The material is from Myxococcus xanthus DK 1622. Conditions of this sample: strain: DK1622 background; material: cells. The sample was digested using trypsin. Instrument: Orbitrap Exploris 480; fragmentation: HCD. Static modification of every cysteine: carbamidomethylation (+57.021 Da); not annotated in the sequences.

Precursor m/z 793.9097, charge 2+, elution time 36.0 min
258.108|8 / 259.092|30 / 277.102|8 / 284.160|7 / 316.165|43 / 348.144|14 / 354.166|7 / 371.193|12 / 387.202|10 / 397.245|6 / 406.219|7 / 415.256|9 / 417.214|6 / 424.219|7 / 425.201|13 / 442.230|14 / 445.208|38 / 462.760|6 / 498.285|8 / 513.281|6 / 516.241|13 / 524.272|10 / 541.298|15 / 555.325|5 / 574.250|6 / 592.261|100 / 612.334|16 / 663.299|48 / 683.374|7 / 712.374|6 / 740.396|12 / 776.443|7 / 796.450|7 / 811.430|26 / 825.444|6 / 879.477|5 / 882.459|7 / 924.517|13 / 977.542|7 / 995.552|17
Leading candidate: QELAVAQAIAPFAEE (confident, 99%)
Chemical formula: C71H111N17O24
Monoisotopic mass: 1585.7988 Da
Backbone bonds with an ion: 11 of 14
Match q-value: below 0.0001
Protein match: Protein phosphatase/cyclic nucleotide-binding domain protein (MXAN_4398, Q1D452)
Residues: 410-424
Residues whose order the peaks leave open: Q1-E2, P11-F12
Marked peaks: 258.11 = b(2) | 259.09 = y(2)-H2O | 277.10 = y(2) | 316.17 = internal APF | 348.14 = y(3) | 354.17 = b(3)-NH3 | 371.19 = b(3) | 387.20 = internal APFA | 424.22 = b(4)-H2O | 425.20 = b(4)-NH3 | 442.23 = b(4) | 445.21 = internal PFAE | 524.27 = b(5)-NH3 | 541.30 = b(5) | 574.25 = y(5)-H2O | 592.26 = y(5) | 612.33 = b(6) | 663.30 = y(6) | 740.40 = b(7) | 811.43 = b(8) | 924.52 = b(9) | 977.54 = b(10)-H2O | 995.55 = b(10)